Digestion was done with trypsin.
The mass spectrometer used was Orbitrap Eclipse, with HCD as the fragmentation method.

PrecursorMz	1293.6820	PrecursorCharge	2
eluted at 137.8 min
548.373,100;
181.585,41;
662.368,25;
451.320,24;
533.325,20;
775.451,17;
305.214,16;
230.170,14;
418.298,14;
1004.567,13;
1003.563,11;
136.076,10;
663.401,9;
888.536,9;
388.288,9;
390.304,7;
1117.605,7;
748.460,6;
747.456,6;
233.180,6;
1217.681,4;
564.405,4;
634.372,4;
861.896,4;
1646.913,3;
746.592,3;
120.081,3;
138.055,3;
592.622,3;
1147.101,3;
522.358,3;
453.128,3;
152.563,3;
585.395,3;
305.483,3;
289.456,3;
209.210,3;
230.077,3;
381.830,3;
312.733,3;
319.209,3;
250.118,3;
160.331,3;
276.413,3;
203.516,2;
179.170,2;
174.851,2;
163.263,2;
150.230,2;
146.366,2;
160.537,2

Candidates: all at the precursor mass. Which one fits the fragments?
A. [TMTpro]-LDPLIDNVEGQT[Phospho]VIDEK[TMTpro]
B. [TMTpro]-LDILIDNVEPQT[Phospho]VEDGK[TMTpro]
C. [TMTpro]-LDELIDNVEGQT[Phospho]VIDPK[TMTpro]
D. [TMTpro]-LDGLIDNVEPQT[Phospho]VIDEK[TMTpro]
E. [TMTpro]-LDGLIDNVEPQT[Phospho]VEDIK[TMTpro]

[TMTpro]-LDELIDNVEGQT[Phospho]VIDPK[TMTpro], listed as C. b and y ions matched to peaks: 3 for A, 3 for B, 10 for C, 3 for D and 4 for E.

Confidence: 0.99
Fragment ions: [(230.077, "internal DN"), (305.214, "whole tag"), (390.304, "a1"), (418.298, "b1"), (451.320, "y1"), (533.325, "b2"), (548.373, "y2"), (634.372, "a3"), (662.368, "b3"), (663.401, "y3"), (747.456, "a4"), (775.451, "b4"), (888.536, "b5"), (1003.563, "b6"), (1004.567, "b6 M+1"), (1117.605, "b7")]